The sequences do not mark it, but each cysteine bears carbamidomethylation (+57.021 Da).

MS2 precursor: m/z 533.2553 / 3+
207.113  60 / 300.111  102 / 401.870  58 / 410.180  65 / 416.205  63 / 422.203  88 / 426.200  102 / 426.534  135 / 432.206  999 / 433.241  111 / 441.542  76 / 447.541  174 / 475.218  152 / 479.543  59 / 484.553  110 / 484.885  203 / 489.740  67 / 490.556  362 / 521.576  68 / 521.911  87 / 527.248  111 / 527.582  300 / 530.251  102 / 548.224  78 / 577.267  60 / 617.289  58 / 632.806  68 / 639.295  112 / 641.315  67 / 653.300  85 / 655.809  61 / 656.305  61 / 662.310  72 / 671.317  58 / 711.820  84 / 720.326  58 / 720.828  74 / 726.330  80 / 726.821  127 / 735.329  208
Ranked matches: {"CRVNSAAFPAPIEK with a calcium ion in place of two protons (+37.947 Da) (unlocalised)": "less likely"}
Fragment annotation: y12^2 (641.32) | b3 (416.21) | b4 (530.25) | b5 (617.29) | b13^2 (726.33) | y5-18 (577.27) | y12-17^2 (632.81) | b2-17 (300.11) | prec-18^3 (527.25) | prec-17^3 (527.58)

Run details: Protease for the digest: trypsin. Setup: Q Exactive, HCD.